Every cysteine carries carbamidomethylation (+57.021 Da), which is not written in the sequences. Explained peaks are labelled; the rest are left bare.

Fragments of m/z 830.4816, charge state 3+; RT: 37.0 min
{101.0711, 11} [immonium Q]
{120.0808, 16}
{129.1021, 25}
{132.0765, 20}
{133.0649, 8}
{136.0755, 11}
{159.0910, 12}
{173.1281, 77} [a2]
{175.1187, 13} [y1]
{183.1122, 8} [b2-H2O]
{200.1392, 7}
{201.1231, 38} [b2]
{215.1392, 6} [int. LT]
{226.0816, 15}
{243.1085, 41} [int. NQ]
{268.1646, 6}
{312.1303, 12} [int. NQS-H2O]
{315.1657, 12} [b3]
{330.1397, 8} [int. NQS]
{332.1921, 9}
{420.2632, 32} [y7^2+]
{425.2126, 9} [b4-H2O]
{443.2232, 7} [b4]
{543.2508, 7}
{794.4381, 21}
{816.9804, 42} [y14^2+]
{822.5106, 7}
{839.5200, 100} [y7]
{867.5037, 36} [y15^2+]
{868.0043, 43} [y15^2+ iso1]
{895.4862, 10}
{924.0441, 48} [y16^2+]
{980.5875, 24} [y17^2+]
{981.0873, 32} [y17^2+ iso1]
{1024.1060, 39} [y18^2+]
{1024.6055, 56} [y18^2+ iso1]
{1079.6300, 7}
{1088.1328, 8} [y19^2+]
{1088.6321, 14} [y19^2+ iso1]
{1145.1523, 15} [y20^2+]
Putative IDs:
1. TVNQSLLTPLNLQIDPAIQRVR: probable
Monoisotopic mass: 2488.4126 Da
Mass error: +4.2 ppm
Neutral mass: 2488.423 Da

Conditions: The specimen is from Homo sapiens. The fragments were produced by HCD.